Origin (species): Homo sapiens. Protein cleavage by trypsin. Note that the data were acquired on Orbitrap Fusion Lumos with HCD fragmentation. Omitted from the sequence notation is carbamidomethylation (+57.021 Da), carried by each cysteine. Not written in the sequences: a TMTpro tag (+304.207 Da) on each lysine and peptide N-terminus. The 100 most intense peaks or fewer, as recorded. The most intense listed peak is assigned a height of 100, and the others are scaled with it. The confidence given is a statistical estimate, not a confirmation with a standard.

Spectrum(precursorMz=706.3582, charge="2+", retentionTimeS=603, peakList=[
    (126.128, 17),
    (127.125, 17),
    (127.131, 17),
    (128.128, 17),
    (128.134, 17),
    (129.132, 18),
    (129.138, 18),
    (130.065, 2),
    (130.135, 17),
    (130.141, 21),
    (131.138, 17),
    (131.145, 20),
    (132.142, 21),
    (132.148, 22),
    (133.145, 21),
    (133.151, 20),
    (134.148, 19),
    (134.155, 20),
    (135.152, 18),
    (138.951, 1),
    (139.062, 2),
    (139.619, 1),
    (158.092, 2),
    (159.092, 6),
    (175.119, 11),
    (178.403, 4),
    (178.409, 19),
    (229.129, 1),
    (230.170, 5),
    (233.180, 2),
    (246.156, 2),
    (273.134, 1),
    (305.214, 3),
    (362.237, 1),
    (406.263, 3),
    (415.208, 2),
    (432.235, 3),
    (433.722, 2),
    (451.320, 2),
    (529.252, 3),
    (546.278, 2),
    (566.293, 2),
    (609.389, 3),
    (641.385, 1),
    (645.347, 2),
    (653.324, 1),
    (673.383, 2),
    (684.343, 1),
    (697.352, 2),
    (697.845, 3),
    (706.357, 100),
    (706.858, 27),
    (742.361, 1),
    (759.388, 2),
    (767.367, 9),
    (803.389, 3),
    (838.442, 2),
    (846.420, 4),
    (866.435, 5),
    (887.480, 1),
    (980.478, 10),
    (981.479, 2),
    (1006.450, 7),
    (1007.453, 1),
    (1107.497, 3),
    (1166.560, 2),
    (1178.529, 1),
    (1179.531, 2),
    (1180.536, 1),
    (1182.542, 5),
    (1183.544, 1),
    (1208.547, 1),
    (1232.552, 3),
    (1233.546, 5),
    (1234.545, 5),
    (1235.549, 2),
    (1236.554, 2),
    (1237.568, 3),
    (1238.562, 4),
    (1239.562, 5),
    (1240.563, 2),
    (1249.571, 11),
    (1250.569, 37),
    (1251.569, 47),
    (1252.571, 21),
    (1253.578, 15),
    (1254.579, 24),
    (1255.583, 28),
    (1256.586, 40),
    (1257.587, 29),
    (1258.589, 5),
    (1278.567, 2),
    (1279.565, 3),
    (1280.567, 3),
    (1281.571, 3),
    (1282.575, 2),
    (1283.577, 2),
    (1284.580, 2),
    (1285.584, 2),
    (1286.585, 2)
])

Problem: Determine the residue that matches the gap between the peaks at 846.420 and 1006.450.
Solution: Taking the difference yields 160.030, in agreement with cysteine (C) with carbamidomethylation, residue mass 160.031.

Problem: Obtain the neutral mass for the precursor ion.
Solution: Multiplying (m/z − 1.00728) by 2 gives a neutral mass of 1410.702 Da.

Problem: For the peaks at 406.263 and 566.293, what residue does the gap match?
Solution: Subtraction gives 160.030, which matches the residue mass of cysteine (C) with carbamidomethylation (160.031).

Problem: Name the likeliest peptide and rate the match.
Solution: TCSNVNWAR, 99%

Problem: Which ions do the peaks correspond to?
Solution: 175.12 (y1), 246.16 (y2), 432.24 (y3), 546.28 (y4), 645.35 (y5), 759.39 (y6), 846.42 (y7), 1006.45 (y8), 406.26 (b1), 566.29 (b2), 653.32 (b3), 767.37 (b4), 866.44 (b5), 980.48 (b6), 1166.56 (b7), 158.09 (y1-NH3), 229.13 (y2-NH3), 415.21 (y3-NH3), 529.25 (y4-NH3), 742.36 (y6-NH3), 838.44 (a5), 697.35 (parent-H2O++), 697.85 (parent-NH3++), 706.36 (parent++), 159.09 (imm(W)), 305.21 (whole tag), 126.13 (reporter), 127.13 (reporter), 127.13 (reporter), 128.13 (reporter), 128.13 (reporter), 129.13 (reporter), 129.14 (reporter), 130.14 (reporter), 130.14 (reporter), 131.14 (reporter), 131.15 (reporter), 132.14 (reporter), 132.15 (reporter), 133.15 (reporter), 133.15 (reporter), 134.15 (reporter), 134.16 (reporter), 135.15 (reporter), 706.86 (parent++ 13C), 981.48 (b6 13C), 1007.45 (y8 13C)

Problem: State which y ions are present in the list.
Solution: y1, y2, y3, y4, y5, y6, y7 and y8.